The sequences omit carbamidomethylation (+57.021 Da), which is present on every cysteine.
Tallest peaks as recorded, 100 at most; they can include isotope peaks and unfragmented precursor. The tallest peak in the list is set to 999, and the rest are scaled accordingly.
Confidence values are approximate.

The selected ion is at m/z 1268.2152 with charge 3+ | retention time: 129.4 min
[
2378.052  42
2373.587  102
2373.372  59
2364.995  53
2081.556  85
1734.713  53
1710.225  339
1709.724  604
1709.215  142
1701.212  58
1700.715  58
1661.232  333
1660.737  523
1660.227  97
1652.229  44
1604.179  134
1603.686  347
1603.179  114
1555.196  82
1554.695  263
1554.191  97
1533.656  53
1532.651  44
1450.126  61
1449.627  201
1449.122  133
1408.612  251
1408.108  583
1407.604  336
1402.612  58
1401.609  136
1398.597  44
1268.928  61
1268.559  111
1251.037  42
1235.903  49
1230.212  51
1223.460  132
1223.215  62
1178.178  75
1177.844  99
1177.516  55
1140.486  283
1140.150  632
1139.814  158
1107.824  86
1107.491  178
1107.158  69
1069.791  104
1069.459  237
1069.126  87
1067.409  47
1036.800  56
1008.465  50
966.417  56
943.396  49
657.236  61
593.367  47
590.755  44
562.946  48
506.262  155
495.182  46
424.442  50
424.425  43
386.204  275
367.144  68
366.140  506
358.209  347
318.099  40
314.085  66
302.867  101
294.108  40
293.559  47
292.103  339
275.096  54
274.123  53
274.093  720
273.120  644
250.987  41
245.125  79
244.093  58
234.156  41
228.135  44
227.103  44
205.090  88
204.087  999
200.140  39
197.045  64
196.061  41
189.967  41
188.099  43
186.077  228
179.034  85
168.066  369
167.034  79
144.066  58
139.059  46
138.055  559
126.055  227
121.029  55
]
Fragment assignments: 1401.609 y11; 1532.651 y12; 1734.713 y14; 1251.037 y21++; 1407.604 y24++; 1603.179 y27++; 1709.215 y29++; 1177.516 y30+++; 273.120 b3; 386.204 b4; 1398.597 y24-H2O++; 1449.122 y25-H3PO4++; 1554.191 y27-H3PO4++; 1660.227 y29-H3PO4++; 1700.715 y29-NH3++; 1069.459 b10-NH3; 245.125 a3; 358.209 a4; 274.123 b3 iso1; 1177.844 y30+++ iso1; 1178.178 y30+++ iso2; 1402.612 y11 iso1; 1408.108 y24++ iso1; 1408.612 y24++ iso2; 1449.627 y25-H3PO4++ iso1; 1450.126 y25-H3PO4++ iso2; 1533.656 y12 iso1; 1554.695 y27-H3PO4++ iso1; 1555.196 y27-H3PO4++ iso2; 1603.686 y27++ iso1; 1604.179 y27++ iso2; 1701.212 y29-NH3++ iso1
ID: SANIPDPLT(ph)PSESTQELHASDMPEYSVTNEFCR (prob. 0.85) or SANIPDPLTPS(ph)ESTQELHASDMPEYSVTNEFCR (prob. 0.05)
Same sequence; the site is what is uncertain.
Modifications: phosphorylation on T9
Chemical formula: C157H241N42O62PS2
Share of listed intensity explained: 34%
Bonds covered: 8 of 32
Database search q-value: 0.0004
Organism: Homo sapiens
Stretches of unproven order: S1-N3, P5-D6, P7-T9, P10-E12, S13-A19, S20-D21, P23-R33

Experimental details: The sample was prepared from Homo sapiens. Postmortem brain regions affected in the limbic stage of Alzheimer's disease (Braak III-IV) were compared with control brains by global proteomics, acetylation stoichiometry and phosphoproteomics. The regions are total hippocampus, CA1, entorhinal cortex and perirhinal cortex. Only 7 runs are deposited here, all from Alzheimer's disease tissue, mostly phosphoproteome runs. Sample conditions: material: brain tissue, entorhinal cortex; clinical group: Alzheimer's disease (Braak stage III-IV); extract: Fe(III)-IMAC phosphopeptide enrichment. Proteolysis: trypsin. MS/MS on Q Exactive HF, fragmentation by HCD.